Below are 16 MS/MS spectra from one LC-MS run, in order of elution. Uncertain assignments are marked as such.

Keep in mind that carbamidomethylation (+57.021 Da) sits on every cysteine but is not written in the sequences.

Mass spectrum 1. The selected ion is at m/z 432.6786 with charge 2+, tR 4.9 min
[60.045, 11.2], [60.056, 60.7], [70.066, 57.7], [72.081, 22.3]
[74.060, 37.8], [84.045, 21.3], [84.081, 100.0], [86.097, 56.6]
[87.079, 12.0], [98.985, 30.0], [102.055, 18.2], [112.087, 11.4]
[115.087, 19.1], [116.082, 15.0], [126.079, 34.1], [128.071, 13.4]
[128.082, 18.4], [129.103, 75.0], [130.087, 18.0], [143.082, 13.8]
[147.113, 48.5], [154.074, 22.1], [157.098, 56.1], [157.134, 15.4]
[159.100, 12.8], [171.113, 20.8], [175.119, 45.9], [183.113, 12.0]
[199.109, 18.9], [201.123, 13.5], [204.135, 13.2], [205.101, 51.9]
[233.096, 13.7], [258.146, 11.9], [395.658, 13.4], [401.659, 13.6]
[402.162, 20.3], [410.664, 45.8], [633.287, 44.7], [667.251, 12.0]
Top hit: unassigned

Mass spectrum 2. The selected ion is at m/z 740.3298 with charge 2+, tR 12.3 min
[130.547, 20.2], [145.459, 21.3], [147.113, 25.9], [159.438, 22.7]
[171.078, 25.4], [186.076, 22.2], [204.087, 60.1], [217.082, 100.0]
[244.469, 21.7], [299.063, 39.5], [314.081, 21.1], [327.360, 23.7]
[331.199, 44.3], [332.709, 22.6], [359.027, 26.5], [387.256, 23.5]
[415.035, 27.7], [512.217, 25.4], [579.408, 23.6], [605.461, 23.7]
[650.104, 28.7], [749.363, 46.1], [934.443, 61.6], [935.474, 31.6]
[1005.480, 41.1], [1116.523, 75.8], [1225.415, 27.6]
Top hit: TDEEAGQTSTEPSK
Match probability: 90%
Calculated mass: 1478.6373 Da; Precursor mass error: +5.3 ppm; Taxon: Mus musculus
Peaks accounted for: {"147.11": "y1", "217.08": "b2", "331.20": "y3", "749.36": "y7", "934.44": "y9", "1005.48": "y10", "1116.52": "y11-H2O"}

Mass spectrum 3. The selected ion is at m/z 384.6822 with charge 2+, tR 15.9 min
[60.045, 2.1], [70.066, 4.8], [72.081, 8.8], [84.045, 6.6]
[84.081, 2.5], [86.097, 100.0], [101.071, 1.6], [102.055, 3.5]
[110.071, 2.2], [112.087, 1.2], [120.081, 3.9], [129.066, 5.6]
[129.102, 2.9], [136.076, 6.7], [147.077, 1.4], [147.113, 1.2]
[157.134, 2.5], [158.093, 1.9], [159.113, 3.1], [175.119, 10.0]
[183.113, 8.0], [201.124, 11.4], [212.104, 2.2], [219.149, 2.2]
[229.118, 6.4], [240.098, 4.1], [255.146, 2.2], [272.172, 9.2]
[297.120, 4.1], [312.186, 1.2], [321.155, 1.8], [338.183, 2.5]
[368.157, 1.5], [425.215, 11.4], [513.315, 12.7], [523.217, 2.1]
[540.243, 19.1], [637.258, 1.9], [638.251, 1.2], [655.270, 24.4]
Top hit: no reliable match

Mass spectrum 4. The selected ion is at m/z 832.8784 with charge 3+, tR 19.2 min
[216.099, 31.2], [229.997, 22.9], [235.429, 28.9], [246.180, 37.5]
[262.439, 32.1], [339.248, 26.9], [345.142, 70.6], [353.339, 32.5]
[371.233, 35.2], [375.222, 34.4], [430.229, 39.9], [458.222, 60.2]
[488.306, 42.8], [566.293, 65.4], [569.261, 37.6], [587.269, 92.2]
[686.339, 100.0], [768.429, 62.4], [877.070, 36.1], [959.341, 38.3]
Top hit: none found

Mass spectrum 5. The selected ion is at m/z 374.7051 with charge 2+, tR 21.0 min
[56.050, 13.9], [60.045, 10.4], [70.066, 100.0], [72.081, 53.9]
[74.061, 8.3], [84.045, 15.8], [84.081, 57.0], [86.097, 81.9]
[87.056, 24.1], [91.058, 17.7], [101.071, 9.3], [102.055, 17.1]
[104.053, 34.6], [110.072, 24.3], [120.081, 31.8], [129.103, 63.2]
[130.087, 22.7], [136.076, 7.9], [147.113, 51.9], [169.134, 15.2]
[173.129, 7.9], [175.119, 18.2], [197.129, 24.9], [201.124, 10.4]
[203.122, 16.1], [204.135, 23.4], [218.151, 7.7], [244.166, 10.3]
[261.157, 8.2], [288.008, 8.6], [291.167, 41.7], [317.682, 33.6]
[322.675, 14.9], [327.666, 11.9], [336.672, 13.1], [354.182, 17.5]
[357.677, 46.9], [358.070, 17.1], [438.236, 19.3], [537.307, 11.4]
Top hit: NPVFSGK
Match probability: 99%
Calculated mass: 747.3915 Da; Precursor mass error: +5.5 ppm; Taxon: Mus musculus
Peaks accounted for: {"60.05": "immonium S", "70.07": "immonium P", "72.08": "immonium V", "84.08": "immonium K-NH3", "87.06": "a1", "120.08": "immonium F", "129.10": "y1-H2O", "130.09": "y1-NH3", "147.11": "y1", "169.13": "internal PV-CO", "197.13": "internal PV", "204.14": "y2", "291.17": "y3", "317.68": "y6 2+", "438.24": "y4", "537.31": "y5"}

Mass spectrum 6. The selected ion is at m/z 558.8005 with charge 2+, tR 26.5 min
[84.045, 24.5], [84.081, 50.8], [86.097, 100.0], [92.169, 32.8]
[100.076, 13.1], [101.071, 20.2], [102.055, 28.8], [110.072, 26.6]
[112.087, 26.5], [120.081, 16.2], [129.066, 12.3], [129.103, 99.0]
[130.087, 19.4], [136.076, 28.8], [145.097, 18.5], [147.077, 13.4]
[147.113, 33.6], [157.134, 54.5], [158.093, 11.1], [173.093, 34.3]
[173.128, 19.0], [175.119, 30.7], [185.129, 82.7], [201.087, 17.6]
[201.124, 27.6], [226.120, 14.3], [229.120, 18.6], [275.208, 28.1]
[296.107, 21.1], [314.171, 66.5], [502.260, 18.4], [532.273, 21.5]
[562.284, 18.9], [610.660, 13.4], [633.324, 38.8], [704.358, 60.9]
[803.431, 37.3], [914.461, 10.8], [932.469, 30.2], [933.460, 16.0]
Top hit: no peptide assigned

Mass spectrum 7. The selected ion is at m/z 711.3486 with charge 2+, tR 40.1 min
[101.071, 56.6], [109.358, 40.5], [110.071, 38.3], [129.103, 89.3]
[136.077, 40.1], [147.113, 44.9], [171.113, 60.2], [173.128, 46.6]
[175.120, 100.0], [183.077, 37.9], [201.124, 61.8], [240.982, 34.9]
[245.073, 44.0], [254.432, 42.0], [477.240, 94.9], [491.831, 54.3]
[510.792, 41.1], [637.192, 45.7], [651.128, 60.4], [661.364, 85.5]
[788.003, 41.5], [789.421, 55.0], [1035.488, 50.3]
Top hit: none found

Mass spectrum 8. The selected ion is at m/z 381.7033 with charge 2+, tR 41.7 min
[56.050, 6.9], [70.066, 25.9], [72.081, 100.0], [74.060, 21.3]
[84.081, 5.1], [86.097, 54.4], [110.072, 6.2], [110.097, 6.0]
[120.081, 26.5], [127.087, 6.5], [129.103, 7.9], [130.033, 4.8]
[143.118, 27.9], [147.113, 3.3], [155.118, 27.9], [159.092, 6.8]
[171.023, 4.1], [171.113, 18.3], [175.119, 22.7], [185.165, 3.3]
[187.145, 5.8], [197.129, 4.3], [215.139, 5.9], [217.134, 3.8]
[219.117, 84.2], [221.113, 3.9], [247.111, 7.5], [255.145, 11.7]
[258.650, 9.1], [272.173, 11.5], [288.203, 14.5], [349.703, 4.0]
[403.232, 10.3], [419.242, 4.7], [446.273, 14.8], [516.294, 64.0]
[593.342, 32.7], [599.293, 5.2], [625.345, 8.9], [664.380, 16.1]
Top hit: no reliable match

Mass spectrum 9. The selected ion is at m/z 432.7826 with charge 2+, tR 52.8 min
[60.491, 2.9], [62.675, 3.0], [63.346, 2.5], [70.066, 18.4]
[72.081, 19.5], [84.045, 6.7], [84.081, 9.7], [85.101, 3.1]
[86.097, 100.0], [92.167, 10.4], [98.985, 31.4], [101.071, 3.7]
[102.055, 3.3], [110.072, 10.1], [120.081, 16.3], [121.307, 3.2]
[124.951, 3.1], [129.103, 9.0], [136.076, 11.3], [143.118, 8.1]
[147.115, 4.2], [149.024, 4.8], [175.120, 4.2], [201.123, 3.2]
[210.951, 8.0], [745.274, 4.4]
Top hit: none found

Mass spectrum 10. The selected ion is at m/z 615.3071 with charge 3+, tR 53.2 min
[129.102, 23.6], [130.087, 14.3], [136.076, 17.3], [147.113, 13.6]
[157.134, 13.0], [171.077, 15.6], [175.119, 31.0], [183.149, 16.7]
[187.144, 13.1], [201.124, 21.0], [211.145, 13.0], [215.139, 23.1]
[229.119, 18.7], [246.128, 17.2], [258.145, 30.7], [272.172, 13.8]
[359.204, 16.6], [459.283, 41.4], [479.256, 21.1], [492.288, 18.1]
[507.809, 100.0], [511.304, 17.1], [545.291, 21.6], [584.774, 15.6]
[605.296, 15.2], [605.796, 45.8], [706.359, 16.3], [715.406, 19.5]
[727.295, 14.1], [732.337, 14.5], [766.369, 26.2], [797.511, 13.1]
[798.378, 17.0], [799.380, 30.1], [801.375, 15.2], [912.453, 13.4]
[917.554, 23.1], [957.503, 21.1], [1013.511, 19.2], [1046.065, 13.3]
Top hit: no confident match

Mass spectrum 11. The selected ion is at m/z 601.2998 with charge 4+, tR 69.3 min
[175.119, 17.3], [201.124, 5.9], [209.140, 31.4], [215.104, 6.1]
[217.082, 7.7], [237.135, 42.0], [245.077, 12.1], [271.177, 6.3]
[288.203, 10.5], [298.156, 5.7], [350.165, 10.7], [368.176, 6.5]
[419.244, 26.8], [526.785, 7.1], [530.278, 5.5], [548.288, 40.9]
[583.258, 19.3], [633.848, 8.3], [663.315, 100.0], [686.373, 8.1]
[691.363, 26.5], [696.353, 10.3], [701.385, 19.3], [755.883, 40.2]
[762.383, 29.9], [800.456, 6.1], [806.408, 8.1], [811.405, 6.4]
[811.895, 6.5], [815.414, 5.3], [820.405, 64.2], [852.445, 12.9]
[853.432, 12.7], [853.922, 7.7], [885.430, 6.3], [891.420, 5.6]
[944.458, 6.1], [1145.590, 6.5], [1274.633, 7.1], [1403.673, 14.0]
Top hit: unidentified

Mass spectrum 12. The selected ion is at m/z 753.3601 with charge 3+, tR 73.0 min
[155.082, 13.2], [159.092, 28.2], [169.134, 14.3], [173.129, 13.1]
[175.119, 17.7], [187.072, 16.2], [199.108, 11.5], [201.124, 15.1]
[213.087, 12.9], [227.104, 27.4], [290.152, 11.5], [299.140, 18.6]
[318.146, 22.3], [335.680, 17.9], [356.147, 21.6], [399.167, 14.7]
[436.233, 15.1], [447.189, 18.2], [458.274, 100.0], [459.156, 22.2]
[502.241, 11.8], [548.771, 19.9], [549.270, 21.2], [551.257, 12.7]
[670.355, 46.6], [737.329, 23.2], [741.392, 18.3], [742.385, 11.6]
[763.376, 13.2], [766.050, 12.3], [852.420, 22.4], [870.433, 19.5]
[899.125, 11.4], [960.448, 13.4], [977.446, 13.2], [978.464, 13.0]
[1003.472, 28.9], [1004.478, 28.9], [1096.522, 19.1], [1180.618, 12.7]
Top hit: unidentified

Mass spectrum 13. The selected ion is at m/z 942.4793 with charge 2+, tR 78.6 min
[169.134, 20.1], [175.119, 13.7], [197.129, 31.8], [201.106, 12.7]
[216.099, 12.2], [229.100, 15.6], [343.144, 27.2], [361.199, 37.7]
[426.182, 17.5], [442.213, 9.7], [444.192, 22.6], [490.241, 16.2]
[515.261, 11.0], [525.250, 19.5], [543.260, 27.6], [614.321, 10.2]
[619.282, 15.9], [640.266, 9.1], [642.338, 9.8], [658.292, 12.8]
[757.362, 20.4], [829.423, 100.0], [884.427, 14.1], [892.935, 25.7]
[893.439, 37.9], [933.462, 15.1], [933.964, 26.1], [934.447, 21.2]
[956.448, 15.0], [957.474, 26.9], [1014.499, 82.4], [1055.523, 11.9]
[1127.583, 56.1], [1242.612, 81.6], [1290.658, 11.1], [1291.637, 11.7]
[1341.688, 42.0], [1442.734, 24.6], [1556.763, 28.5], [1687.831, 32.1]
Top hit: VPMNTVDLGQPIEEWR
Match probability: 99%
Calculated mass: 1882.9247 Da; Precursor mass error: +10.2 ppm
Peaks accounted for: {"169.13": "a2", "175.12": "y1", "197.13": "b2", "201.11": "internal PM-CO", "216.10": "internal NT", "229.10": "internal PM", "343.14": "internal PMN", "361.20": "y2", "442.21": "b4", "444.19": "internal PMNT", "490.24": "y3", "515.26": "a5", "525.25": "b5-H2O", "543.26": "b5", "619.28": "y4", "642.34": "b6", "658.29": "internal PMNTVD", "757.36": "b7", "829.42": "y6", "884.43": "y15-NH3 2+", "892.94": "y15 2+", "893.44": "y15 2+ M+1", "933.46": "parent-H2O 2+", "933.96": "parent-NH3 2+", "957.47": "y7", "1014.50": "y8", "1055.52": "b10", "1127.58": "y9", "1242.61": "y10", "1341.69": "y11", "1442.73": "y12", "1556.76": "y13", "1687.83": "y14"}

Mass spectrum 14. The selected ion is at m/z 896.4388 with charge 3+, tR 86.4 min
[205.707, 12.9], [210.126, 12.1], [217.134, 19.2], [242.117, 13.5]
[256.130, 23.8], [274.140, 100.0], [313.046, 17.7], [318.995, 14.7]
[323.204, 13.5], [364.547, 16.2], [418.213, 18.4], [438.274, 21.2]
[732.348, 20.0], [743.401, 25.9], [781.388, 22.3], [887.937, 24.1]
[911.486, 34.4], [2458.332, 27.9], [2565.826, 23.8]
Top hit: no confident match

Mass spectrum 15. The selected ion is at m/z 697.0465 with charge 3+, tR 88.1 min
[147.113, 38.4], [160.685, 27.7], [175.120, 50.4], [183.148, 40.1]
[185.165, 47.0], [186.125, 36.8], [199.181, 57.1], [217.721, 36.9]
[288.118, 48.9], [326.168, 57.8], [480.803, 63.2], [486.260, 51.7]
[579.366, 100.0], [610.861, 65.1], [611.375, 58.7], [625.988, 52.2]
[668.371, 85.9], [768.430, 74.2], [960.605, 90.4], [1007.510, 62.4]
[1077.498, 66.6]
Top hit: [-17.0265]-QTIIDTVDPYPVGKPPLPR
Match probability: 90%
Calculated mass: 2088.1255 Da; Precursor mass error: -3.8 ppm; Taxon: Mus musculus
Peaks accounted for: {"175.12": "y1", "186.13": "internal GK", "326.17": "b3", "480.80": "y9 2+", "579.37": "y5", "610.86": "y11 2+", "668.37": "y12 2+", "768.43": "y14 2+", "960.61": "y9"}

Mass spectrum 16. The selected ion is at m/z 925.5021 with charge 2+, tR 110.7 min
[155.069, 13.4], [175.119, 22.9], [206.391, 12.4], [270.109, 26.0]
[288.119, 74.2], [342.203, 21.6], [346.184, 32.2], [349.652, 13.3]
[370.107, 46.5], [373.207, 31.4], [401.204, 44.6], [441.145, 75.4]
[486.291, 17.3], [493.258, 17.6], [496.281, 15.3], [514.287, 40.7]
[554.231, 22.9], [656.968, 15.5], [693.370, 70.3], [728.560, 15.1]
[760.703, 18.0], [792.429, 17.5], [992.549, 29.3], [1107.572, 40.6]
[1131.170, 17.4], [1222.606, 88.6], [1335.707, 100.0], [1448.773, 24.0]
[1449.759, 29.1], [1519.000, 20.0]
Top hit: no peptide assigned

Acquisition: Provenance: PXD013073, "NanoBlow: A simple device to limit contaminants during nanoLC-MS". The sample material stems from Mus musculus. Experimental condition: material: brain tryptic digest; dose: 100 ng peptide injected. Proteolytic enzyme: trypsin. Tandem mass spectra were obtained on Q Exactive by means of HCD fragmentation.